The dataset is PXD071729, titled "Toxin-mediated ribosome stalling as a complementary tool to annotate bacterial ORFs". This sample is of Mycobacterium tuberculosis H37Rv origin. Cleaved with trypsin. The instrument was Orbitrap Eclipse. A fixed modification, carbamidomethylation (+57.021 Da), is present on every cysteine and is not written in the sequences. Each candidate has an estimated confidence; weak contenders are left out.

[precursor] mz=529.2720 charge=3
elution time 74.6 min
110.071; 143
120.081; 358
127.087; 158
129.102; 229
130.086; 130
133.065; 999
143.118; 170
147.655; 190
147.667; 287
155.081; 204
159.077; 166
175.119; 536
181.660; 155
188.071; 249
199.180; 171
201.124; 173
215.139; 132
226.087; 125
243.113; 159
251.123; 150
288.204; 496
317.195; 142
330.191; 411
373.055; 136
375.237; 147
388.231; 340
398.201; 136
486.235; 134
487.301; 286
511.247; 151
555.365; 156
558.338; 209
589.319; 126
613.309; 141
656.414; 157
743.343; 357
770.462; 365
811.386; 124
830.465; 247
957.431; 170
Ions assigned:
175.119,y1
743.343,b8
388.231,y4
487.301,y5
558.338,y6
957.431,b10
317.195,y3
613.309,y14-NH3++
486.235,b5
Sequence: VPM[Oxidation]AAAADVDAAVAAAR, probability 99%
Modifications: oxidation on M3; Theoretical neutral mass: 1584.7930 Da; Precursor error: +0.7 ppm; Intensity explained: 25%; Bonds covered: 8 of 16; Protein's organism: Mycobacterium tuberculosis; Neutral mass: 1584.794 Da